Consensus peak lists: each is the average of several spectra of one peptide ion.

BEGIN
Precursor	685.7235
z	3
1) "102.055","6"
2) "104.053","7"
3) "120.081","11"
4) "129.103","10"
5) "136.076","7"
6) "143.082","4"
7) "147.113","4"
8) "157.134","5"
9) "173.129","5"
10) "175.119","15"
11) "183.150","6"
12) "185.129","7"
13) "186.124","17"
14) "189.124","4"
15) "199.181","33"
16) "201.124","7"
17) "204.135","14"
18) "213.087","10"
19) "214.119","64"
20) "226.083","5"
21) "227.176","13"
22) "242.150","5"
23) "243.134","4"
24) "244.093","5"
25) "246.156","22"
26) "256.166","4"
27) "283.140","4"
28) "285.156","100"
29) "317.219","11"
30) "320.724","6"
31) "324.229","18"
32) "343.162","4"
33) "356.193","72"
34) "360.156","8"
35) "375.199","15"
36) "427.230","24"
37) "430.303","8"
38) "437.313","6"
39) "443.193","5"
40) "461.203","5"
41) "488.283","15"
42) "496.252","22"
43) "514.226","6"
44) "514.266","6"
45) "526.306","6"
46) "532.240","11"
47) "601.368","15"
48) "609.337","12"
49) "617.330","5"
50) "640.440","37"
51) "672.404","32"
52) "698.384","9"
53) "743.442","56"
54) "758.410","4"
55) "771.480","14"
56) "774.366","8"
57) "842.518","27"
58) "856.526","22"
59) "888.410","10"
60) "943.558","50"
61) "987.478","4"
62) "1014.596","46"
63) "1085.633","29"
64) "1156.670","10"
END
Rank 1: LLPDFTALENVAMPLLIGK
How sure: 99%
Theoretical neutral mass: 2054.1486 Da
Matched intensity: 36%
Cleavages seen: 10 of 18
Species: Escherichia coli
Residues whose order the peaks leave open: D4-A7, L8-V11, P14-L15
Fragment assignments:
147.113,y(1)
204.135,y(2)
317.219,y(3)
430.303,y(4)
640.440,y(6)
320.724,y(6)²⁺
771.480,y(7)
842.518,y(8)
227.176,b(2)
324.229,b(3)
758.410,b(7)
129.103,y(1)-H2O
186.124,y(2)-H2O
199.181,a(2)
285.156,internal NVA
343.162,internal ENV
360.156,internal PDF
437.313,internal PLLI
461.203,internal PDFT
532.240,internal PDFTA
102.055,Imm-E
104.053,Imm-M
120.081,Imm-F

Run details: Sample origin: Escherichia coli. Method used for fragmentation: HCD.